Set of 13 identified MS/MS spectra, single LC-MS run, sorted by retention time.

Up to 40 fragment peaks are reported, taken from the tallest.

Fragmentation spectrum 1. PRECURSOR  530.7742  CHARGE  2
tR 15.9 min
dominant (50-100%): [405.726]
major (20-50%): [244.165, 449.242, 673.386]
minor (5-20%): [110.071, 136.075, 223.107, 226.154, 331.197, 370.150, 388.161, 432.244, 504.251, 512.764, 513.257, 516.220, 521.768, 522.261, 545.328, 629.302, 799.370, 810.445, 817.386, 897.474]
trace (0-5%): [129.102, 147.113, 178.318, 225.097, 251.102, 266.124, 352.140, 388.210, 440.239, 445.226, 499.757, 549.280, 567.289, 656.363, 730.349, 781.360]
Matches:
#1 YSHQITSPK (secure)
Modifications: none
Precursor error: -1.0 ppm
Explained intensity: 89%
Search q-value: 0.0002
Precursor neutral mass: 1059.534 Da
Fragment annotation: imm. H = 110.071, y1-H2O+ = 129.102, imm. Y = 136.075, y1+ = 147.113, a2+ = 223.107, int SH = 225.097, y2-H2O+ = 226.154, y2+ = 244.165, b2+ = 251.102, int HQ = 266.124, y3+ = 331.197, b3-H2O+ = 370.150, b3+ = 388.161, y7++ = 405.726, y4+ = 432.244, y8-H2O++ = 440.239, y8++ = 449.242, b4+ = 516.220, parent-H2O++ = 521.768, parent-NH3++ = 522.261, y5+ = 545.328, b5+ = 629.302, y6-NH3+ = 656.363, y6+ = 673.386, b6+ = 730.349, b7-H2O+ = 799.370, y7+ = 810.445, b7+ = 817.386, y8+ = 897.474

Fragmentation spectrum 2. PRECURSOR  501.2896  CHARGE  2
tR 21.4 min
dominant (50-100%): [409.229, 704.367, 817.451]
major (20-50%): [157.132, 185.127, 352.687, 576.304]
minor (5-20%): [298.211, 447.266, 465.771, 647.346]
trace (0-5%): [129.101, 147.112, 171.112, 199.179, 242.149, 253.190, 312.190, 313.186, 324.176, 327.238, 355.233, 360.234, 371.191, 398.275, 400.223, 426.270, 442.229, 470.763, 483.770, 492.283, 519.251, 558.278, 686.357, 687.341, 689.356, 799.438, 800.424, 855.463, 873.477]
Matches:
#1 ALLGAESGRK (secure)
Modifications: none
Precursor error: -1.9 ppm
Explained intensity: 95%
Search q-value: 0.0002
Precursor neutral mass: 1000.565 Da
Fragment annotation: y1-H2O+ = 129.101, y1+ = 147.112, a2+ = 157.132, int LG = 171.112, b2+ = 185.127, int LGA = 242.149, b3+ = 298.211, y6++ = 324.176, a4+ = 327.238, y7++ = 352.687, b4+ = 355.233, y3+ = 360.234, int LGAE = 371.191, a5+ = 398.275, y8-H2O++ = 400.223, y8++ = 409.229, b5+ = 426.270, y4+ = 447.266, y9++ = 465.771, parent-H2O++ = 492.283, y5+ = 576.304, y6+ = 647.346, y7-H2O+ = 686.357, y7-NH3+ = 687.341, y7+ = 704.367, y8-H2O+ = 799.438, y8-NH3+ = 800.424, y8+ = 817.451, b9+ = 855.463

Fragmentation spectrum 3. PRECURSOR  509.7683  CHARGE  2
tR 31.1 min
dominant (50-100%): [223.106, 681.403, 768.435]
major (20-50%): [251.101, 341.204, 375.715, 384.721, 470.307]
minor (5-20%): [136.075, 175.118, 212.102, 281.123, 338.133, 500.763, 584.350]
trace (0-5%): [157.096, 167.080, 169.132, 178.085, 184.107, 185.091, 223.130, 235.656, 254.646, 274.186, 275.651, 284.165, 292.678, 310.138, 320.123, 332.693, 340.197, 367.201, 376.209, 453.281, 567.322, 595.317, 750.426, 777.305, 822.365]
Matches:
#1 SYSPNPVVR (secure)
Modifications: none
Precursor error: -2.3 ppm
Explained intensity: 95%
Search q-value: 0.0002
Precursor neutral mass: 1017.522 Da
Fragment annotation: imm. Y = 136.075, int SP-CO = 157.096, int SP-H2O = 167.080, y1+ = 175.118, int PN-CO = 184.107, int SP = 185.091, int PN = 212.102, a2+ = 223.106, y4++ = 235.656, b2+ = 251.101, y2+ = 274.186, y5-NH3++ = 284.165, y5++ = 292.678, a3+ = 310.138, b3-H2O+ = 320.123, y6-NH3++ = 332.693, b3+ = 338.133, y6++ = 341.204, y7-H2O++ = 375.715, y7-NH3++ = 376.209, y7++ = 384.721, y4-NH3+ = 453.281, y4+ = 470.307, parent-H2O++ = 500.763, y5-NH3+ = 567.322, y5+ = 584.350, y6+ = 681.403, y7-H2O+ = 750.426, y7+ = 768.435

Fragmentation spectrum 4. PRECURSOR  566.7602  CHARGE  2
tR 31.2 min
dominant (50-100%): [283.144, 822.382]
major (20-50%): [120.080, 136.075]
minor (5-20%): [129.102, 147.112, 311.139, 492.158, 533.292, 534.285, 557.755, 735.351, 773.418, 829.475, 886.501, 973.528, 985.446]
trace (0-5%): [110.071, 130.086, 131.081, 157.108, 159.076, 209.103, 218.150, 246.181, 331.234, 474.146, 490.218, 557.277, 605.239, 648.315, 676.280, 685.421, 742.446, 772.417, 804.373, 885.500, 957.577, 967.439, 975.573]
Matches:
#1 FYSSDSDIAK (secure)
Modifications: none
Precursor error: -2.3 ppm
Explained intensity: 78%
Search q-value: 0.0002
Precursor neutral mass: 1131.506 Da
Fragment annotation: imm. F = 120.080, y1-H2O+ = 129.102, y1-NH3+ = 130.086, imm. Y = 136.075, y1+ = 147.112, y2+ = 218.150, a2+ = 283.144, b2+ = 311.139, y3+ = 331.234, y5+ = 533.292, parent-H2O++ = 557.755, y6+ = 648.315, y7+ = 735.351, y8-H2O+ = 804.373, y8+ = 822.382, y9-H2O+ = 967.439, y9+ = 985.446

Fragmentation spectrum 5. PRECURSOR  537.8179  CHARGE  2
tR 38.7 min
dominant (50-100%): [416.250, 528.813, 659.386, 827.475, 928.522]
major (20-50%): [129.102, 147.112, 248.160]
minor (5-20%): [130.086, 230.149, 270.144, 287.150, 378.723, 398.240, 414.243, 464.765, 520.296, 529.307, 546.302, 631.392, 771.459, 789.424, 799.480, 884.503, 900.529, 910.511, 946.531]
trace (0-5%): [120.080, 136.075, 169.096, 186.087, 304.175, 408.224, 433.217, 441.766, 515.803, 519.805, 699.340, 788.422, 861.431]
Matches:
#1 FREIIPATK (secure)
Modifications: none
Precursor error: -1.9 ppm
Explained intensity: 90%
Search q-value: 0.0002
Precursor neutral mass: 1073.621 Da
Fragment annotation: imm. F = 120.080, y1-H2O+ = 129.102, y1-NH3+ = 130.086, y1+ = 147.112, int PA = 169.096, y2-H2O+ = 230.149, y2+ = 248.160, int PAT = 270.144, b2-NH3+ = 287.150, b2+ = 304.175, b6++ = 378.723, y4-H2O+ = 398.240, b7++ = 414.243, y4+ = 416.250, b3+ = 433.217, b8++ = 464.765, parent-H2O++ = 528.813, parent-NH3++ = 529.307, b4+ = 546.302, a5+ = 631.392, b5+ = 659.386, y7+ = 771.459, a7+ = 799.480, b7+ = 827.475, a8+ = 900.529, b8-H2O+ = 910.511, b8+ = 928.522

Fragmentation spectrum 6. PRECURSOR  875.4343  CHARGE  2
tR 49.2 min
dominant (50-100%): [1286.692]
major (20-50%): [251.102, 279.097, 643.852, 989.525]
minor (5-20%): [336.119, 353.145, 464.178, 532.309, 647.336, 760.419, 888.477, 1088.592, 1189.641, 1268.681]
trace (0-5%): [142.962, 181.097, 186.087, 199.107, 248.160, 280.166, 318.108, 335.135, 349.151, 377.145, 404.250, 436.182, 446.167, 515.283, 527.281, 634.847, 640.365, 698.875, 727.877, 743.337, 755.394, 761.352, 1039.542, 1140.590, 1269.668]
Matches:
#1 DYGQPTVTQIDQGVTK (secure)
Modifications: none
Precursor error: -2.3 ppm
Explained intensity: 92%
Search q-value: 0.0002
Precursor neutral mass: 1748.854 Da
Fragment annotation: int PT-H2O = 181.097, int GQ = 186.087, int PT = 199.107, y2+ = 248.160, a2+ = 251.102, b2+ = 279.097, b3-H2O+ = 318.108, b3+ = 336.119, int YGQ = 349.151, y4+ = 404.250, a4+ = 436.182, b4-H2O+ = 446.167, b4+ = 464.178, y5-NH3+ = 515.283, int PTVTQ = 527.281, y5+ = 532.309, y12-H2O++ = 634.847, int PTVTQI = 640.365, y12++ = 643.852, y6+ = 647.336, y13-H2O++ = 698.875, y14-NH3++ = 727.877, b7-H2O+ = 743.337, y7+ = 760.419, b7+ = 761.352, y8+ = 888.477, y9+ = 989.525, y10+ = 1088.592, y11+ = 1189.641, y12-H2O+ = 1268.681, y12-NH3+ = 1269.668, y12+ = 1286.692

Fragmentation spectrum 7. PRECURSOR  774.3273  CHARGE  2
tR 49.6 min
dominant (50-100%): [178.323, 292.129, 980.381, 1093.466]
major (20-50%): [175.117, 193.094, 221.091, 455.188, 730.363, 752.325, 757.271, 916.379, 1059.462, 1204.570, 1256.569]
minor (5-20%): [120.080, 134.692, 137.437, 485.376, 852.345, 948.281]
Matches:
#1 GYAYIC(nem)GDAGSM(ox)AK (probable)
Modifications: N-ethylmaleimide on C6 and oxidation on M12
Precursor error: -2.0 ppm
Explained intensity: 52%
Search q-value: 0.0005
Precursor neutral mass: 1546.640 Da
Fragment annotation: a2+ = 193.094, b2+ = 221.091, b3+ = 292.129, b4+ = 455.188, y8+ = 752.325, y9-CH4SO+ = 916.379, y9+ = 980.381, y10+ = 1093.466

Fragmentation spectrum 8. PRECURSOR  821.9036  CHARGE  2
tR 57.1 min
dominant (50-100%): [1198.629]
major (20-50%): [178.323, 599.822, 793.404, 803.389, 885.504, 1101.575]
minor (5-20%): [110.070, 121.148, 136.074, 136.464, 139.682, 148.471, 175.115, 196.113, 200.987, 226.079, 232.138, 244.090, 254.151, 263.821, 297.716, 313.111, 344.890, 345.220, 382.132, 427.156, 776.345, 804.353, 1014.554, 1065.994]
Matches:
#1 ENSNPSELNELALGR (secure)
Modifications: none
Precursor error: -1.9 ppm
Explained intensity: 51%
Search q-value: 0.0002
Precursor neutral mass: 1641.793 Da
Fragment annotation: y1+ = 175.115, b2-H2O+ = 226.079, y2+ = 232.138, b2+ = 244.090, b3-H2O+ = 313.111, y3+ = 345.220, b4-H2O+ = 427.156, y11++ = 599.822, y8+ = 885.504, y9+ = 1014.554, y10+ = 1101.575, y11+ = 1198.629

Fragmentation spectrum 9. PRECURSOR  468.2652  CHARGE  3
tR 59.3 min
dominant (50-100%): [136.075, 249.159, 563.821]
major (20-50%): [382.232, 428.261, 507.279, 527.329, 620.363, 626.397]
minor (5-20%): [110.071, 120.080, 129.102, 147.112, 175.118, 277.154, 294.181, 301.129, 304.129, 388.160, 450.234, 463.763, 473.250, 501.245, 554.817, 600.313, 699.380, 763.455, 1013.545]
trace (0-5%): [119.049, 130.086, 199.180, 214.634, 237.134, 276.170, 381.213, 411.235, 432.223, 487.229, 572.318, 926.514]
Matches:
#1 YLLSYHVVPGVR (secure)
Modifications: none
Precursor error: -2.2 ppm
Explained intensity: 84%
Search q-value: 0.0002
Protein: Putative Flocculin (FGENESH: predicted gene_18.54, A0A0K3CS30)
Precursor neutral mass: 1401.774 Da
Fragment annotation: imm. H = 110.071, imm. Y = 136.075, y1+ = 175.118, y4++ = 214.634, int HV = 237.134, a2+ = 249.159, b2+ = 277.154, int YH = 301.129, y7++ = 382.232, int SYH = 388.160, y4-NH3+ = 411.235, y4+ = 428.261, y8++ = 463.763, int SYHV = 487.229, int LSYH = 501.245, y9++ = 507.279, y5+ = 527.329, y10-H2O++ = 554.817, y10++ = 563.821, y11++ = 620.363, y6+ = 626.397, y7+ = 763.455, y8+ = 926.514, y9+ = 1013.545

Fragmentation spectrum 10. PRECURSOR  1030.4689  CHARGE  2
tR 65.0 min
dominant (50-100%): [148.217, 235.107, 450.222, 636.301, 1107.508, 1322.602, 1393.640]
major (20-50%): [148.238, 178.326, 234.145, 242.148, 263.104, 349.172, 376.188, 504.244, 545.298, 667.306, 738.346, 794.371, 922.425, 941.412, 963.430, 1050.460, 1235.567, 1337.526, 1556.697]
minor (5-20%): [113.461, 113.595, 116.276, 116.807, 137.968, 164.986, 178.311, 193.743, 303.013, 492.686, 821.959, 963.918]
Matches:
#1 DFLQYASQGQQSAWTDSK (secure)
Modifications: none
Precursor error: -2.5 ppm
Explained intensity: 66%
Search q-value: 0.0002
Precursor neutral mass: 2058.923 Da
Fragment annotation: y2+ = 234.145, a2+ = 235.107, int LQ = 242.148, b2+ = 263.104, y3+ = 349.172, b3+ = 376.188, y4+ = 450.222, b4+ = 504.244, y5+ = 636.301, b5+ = 667.306, b6+ = 738.346, y7+ = 794.371, y8+ = 922.425, y10+ = 1107.508, y11+ = 1235.567, y12+ = 1322.602, y13+ = 1393.640, y14+ = 1556.697

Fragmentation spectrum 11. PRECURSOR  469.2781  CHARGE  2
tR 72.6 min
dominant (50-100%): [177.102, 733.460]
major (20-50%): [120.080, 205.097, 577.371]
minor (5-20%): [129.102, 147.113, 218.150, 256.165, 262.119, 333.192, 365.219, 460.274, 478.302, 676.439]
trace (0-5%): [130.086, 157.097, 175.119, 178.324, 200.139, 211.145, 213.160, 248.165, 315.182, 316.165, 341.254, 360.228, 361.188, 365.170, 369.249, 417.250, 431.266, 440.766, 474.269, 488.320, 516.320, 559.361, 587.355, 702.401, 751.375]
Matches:
#1 GFGVVLFAK (secure)
Modifications: none
Precursor error: -1.7 ppm
Explained intensity: 94%
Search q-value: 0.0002
Precursor neutral mass: 936.542 Da
Fragment annotation: imm. F = 120.080, y1-H2O+ = 129.102, y1-NH3+ = 130.086, y1+ = 147.113, int GV = 157.097, a2+ = 177.102, y2-H2O+ = 200.139, b2+ = 205.097, int VL = 213.160, y2+ = 218.150, int GVV = 256.165, b3+ = 262.119, a4+ = 333.192, int VLF = 360.228, b4+ = 361.188, y3+ = 365.219, int GVVL = 369.249, int VLFA = 431.266, y8++ = 440.766, parent-H2O++ = 460.274, y4+ = 478.302, y5+ = 577.371, y6+ = 676.439, b7-H2O+ = 702.401, y7+ = 733.460

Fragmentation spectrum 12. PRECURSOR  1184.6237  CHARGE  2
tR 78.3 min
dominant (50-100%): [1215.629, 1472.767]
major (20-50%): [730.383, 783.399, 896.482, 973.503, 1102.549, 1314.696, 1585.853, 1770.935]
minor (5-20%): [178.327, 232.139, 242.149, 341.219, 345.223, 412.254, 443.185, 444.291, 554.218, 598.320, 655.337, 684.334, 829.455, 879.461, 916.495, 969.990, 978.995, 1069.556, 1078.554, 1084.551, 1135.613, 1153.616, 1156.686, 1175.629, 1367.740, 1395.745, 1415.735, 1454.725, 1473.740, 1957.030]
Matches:
#1 VLQAGEGQIGTVLEGSVGNDVLGR (secure)
Modifications: none
Precursor error: -2.8 ppm
Explained intensity: 91%
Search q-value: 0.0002
Precursor neutral mass: 2367.233 Da
Fragment annotation: y2+ = 232.139, int LQ = 242.149, b3+ = 341.219, y3+ = 345.223, b4+ = 412.254, y4+ = 444.291, b6+ = 598.320, b7+ = 655.337, y7+ = 730.383, b8+ = 783.399, y8+ = 829.455, b9-NH3+ = 879.461, b9+ = 896.482, y9+ = 916.495, y20-H2O++ = 969.990, y10+ = 973.503, y20++ = 978.995, y22-H2O++ = 1069.556, y22++ = 1078.554, y11-H2O+ = 1084.551, y11+ = 1102.549, b12-H2O+ = 1135.613, b12+ = 1153.616, parent-H2O++ = 1175.629, y12+ = 1215.629, y13+ = 1314.696, b14+ = 1395.745, y14+ = 1415.735, y15+ = 1472.767, y16+ = 1585.853, y18+ = 1770.935

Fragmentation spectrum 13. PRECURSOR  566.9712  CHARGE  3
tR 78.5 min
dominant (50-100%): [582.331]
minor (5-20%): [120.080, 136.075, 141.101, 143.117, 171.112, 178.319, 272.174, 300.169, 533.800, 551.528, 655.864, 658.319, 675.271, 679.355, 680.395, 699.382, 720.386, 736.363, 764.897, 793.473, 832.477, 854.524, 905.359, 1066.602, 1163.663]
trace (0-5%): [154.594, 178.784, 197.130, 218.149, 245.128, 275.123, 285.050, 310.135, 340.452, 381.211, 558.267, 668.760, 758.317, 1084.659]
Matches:
#1 AVMSFPPDFPLRPPK (probable)
Modifications: none
Precursor error: -2.7 ppm
Explained intensity: 55%
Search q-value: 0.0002
Precursor neutral mass: 1697.892 Da
Fragment annotation: imm. F = 120.080, a2+ = 143.117, b2+ = 171.112, int FP = 245.128, y9++ = 533.800, y10++ = 582.331, y11++ = 655.864, y12++ = 699.382, y13++ = 764.897, y7+ = 854.524, y9+ = 1066.602, y10+ = 1163.663

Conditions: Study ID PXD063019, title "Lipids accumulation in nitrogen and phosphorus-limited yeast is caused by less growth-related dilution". The study covers Yarrowia lipolytica and Rhodotorula toruloides. Enzyme used for proteolysis: trypsin. Fragmented by HCD.